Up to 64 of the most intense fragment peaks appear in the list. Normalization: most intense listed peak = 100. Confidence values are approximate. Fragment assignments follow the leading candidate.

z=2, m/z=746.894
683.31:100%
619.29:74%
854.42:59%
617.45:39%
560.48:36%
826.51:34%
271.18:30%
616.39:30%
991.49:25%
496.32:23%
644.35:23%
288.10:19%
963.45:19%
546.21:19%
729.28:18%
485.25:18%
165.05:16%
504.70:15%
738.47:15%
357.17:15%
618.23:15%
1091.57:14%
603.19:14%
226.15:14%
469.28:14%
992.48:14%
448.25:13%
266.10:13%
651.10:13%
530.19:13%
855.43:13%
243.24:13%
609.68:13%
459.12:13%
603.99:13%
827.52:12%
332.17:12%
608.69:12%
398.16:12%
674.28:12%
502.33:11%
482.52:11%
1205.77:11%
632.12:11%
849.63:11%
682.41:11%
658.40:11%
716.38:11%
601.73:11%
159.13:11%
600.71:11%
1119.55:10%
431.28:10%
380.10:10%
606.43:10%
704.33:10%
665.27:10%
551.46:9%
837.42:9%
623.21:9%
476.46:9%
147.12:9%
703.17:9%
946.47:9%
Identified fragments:
147.12 → y1
502.33 → y4
849.63 → y7
1205.77 → y10
288.10 → b2
644.35 → b5
854.42 → b7
991.49 → b8
1119.55 → b9
560.48 → b9^2
617.45 → b10^2
271.18 → b2-NH3
837.42 → b7-NH3
616.39 → a5
357.17 → a3 or y3-NH3
485.25 → a4 or y4-NH3
496.32 → b4-NH3 or b8^2
963.45 → y8-NH3 or a8
1091.57 → y9-NH3 or a9
855.43 → b7+i
992.48 → b8+i
Interpretation: MRPQMPIHQNLK, probability 0.98
Calculated monoisotopic mass: 1491.7803 Da
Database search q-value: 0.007
Precursor neutral mass: 1491.773 Da
Order not fixed by the main ion series: M1-R2, P3-M5, P6-I7

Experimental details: The sample was obtained from Homo sapiens. Cells lysed in T-PER with sonication, FASP trypsin digestion, high-pH reversed-phase tip fractionation into six fractions; nanoLC C18 80-min gradient on Orbitrap Fusion Lumos, DDA with HCD and ion-trap MS2. Enzyme used for proteolysis: trypsin. Peptide fragmentation: HCD. Fragments were measured at unit resolution, so match them within 0.5 m/z.